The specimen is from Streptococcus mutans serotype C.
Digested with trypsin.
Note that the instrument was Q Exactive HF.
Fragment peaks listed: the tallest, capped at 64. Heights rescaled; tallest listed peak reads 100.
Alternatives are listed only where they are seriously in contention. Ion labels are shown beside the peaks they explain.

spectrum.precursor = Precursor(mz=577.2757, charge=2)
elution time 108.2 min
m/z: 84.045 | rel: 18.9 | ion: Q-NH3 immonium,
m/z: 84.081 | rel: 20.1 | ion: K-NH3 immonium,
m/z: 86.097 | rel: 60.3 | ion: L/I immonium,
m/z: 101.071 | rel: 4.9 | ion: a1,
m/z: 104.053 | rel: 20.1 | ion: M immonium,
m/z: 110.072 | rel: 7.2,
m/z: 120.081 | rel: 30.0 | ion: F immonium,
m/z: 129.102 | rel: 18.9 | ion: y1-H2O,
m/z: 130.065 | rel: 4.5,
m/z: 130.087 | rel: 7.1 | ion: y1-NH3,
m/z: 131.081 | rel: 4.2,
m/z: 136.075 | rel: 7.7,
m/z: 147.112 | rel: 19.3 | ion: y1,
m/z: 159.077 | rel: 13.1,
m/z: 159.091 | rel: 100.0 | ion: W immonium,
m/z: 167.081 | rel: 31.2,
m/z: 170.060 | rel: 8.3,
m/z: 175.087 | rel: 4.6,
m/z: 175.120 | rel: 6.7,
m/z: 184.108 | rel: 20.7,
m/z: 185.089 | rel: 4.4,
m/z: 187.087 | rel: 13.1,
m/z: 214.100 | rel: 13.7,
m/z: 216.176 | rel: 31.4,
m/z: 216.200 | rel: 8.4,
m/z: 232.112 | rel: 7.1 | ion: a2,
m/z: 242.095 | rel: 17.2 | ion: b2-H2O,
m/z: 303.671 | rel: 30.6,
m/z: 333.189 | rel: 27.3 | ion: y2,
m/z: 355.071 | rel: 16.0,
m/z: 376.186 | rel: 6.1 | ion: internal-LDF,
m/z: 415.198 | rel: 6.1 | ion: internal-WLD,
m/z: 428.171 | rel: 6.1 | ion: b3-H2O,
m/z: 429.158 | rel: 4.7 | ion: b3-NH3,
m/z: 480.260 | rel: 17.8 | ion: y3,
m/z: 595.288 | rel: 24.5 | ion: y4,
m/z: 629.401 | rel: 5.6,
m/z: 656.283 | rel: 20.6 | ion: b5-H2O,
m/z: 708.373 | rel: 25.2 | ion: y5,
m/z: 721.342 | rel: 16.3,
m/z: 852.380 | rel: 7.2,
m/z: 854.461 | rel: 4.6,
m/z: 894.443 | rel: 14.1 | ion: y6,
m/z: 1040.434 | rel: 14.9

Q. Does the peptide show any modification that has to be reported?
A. None.

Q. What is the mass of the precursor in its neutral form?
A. Multiplying (m/z − 1.00728) by 2 gives a neutral mass of 1152.537 Da.

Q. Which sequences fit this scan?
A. QMWLDFWK
Confidence: good, 90%

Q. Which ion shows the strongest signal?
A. Peak m/z 159.091 -> W immonium: the immonium ion of tryptophan.

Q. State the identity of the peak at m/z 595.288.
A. It is y4 at m/z 595.288: the last 4 residues (DFWK), charge 1+.